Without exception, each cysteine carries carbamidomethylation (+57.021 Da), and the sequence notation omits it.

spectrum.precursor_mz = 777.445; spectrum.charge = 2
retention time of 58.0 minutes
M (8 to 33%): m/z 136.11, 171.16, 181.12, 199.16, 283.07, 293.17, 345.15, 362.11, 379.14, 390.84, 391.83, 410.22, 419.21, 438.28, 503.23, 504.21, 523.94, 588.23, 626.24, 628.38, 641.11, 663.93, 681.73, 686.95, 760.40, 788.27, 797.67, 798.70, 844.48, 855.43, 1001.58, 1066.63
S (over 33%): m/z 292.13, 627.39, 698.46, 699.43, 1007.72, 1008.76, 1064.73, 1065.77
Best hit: VVYQGPLVAPVAQGR, 0.99
Modifications: none | Molecular formula: C71H116N20O19 | Order not shown by the fragments: P6-L7, P10-R15
Marked peaks: 698.46 y(7); 1064.73 y(11); 1065.77 y(11)+i; 627.39 y(6); 1007.72 y(10); 136.11 Y immonium; 181.12 b(2)-18; 199.16 b(2); 171.16 a(2); 797.67 y(8); 362.11 b(3); 626.24 b(6)-18

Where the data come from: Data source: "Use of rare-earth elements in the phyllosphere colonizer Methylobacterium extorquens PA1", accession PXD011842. The sample derives from Methylorubrum extorquens PA1. Sample details: strain: PA1; material: bacterial cells; setting: in planta (Arabidopsis thaliana phyllosphere). Digestion of the proteins employed trypsin. The measurements used Orbitrap Fusion as the mass spectrometer and HCD for fragmentation. MS2 resolution: low (0.5 m/z tolerance).